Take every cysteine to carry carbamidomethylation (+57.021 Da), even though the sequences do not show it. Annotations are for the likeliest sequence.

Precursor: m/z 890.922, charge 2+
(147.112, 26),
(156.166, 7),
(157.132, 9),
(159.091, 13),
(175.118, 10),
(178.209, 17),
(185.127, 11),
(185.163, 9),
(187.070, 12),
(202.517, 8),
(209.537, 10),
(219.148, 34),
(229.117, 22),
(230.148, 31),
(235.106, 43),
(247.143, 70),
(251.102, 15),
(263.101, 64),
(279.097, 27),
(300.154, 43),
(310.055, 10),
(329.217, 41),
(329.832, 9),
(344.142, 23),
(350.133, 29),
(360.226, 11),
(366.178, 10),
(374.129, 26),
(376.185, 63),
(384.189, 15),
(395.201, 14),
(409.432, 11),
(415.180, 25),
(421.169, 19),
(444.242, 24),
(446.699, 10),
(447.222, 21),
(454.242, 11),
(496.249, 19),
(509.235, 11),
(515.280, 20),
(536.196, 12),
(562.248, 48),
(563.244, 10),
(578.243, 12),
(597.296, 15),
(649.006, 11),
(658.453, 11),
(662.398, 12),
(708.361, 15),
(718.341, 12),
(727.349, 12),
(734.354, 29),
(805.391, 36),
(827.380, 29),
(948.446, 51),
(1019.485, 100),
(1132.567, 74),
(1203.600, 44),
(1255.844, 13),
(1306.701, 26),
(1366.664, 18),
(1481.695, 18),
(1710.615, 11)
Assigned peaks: 175.118 is y1 | 395.201 is y3 | 496.249 is y4 | 597.296 is y5 | 734.354 is y6 | 805.391 is y7 | 948.446 is y8 | 1019.485 is y9 | 1132.567 is y10 | 1203.600 is y11 | 1366.664 is y12 | 1481.695 is y13 | 187.070 is b2 | 300.154 is b3 | 415.180 is b4 | 578.243 is b5 | 344.142 is internal DID | 350.133 is internal DYA
Matches:
1. ADIDYALAE[Methyl]AHTTYGR (0.90)
Molecular formula: C78H117N21O27 | Calculated monoisotopic mass: 1779.8428 Da | Precursor neutral mass: 1779.829 Da

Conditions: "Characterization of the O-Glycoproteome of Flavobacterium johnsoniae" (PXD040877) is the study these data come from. The sample is from Flavobacterium johnsoniae UW101. The sample: strain: UW101; material: soluble fraction; extract: SDS-PAGE gel bands, trypsin digest. The digestion used trypsin. Which instrument? Orbitrap Fusion Lumos.